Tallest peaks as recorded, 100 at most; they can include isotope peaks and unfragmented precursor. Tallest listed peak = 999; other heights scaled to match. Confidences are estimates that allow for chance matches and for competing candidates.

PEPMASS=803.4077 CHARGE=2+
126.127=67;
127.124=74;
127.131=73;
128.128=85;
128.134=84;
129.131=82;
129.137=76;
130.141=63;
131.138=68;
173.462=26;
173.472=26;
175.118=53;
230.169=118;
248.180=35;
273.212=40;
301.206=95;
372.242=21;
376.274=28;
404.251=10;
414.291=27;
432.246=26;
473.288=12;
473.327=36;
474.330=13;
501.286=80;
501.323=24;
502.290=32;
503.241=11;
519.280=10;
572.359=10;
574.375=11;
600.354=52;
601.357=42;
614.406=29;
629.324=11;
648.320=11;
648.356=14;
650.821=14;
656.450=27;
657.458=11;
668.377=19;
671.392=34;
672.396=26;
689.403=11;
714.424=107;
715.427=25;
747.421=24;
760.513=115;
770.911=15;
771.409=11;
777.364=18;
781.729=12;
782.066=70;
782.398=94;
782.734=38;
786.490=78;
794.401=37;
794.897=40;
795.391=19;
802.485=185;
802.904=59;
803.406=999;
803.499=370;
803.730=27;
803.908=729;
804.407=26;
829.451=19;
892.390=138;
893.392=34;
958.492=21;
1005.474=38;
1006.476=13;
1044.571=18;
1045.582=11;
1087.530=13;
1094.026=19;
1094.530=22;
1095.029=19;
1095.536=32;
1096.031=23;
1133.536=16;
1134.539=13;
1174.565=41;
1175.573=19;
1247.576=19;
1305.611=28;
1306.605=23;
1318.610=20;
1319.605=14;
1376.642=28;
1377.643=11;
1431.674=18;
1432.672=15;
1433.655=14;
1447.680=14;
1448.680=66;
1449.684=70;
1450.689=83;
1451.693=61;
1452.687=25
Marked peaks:
y1+ +R: 175.118
y6+: 714.424
y7+ +D: 829.451
y8+ +E: 958.492
y9+ +E: 1087.530
y10+ +S: 1174.565
y11+ +M: 1305.611
b1+ +[+229.1629]-A: 301.206
b2+ +M: 432.246
b3+ +S: 519.280
b4+ +E: 648.320
b5+ +E: 777.364
b6+ +D: 892.390
b7+ +I: 1005.474
b8+ +Q: 1133.536
b9+ +N: 1247.576
b10+ +A: 1318.610
a1+: 273.212
a2+: 404.251
prec-H2O++: 794.401
prec-NH3++: 794.897
prec++: 803.406
cleaved tag: 230.169
reporter: 126.127
reporter: 127.124
reporter: 127.131
reporter: 128.128
reporter: 128.134
reporter: 129.131
reporter: 129.137
reporter: 130.141
reporter: 131.138
y6+ 13C: 715.427
prec++ 13C: 803.908
prec++ 13C2: 804.407
b6+ 13C: 893.392
b7+ 13C: 1006.476
b8+ 13C: 1134.539
y10+ 13C: 1175.573
y11+ 13C: 1306.605
b10+ 13C: 1319.605
Best hit: [+229.1629]-AMSEEDIQNAIR 99%
Mods: a TMT 6/10/11-plex tag on the N-terminus; Theoretical neutral mass: 1604.8031 Da; Error: -1.4 ppm; Explained intensity: 60%; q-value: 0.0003; Taxon: Chaetomium thermophilum; Neutral mass: 1604.801 Da; Residues whose order the peaks leave open: none

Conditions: The sample comes from Thermochaetoides thermophila. Proteolytic enzyme: trypsin. MS instrument: Q Exactive Plus | fragmentation: HCD.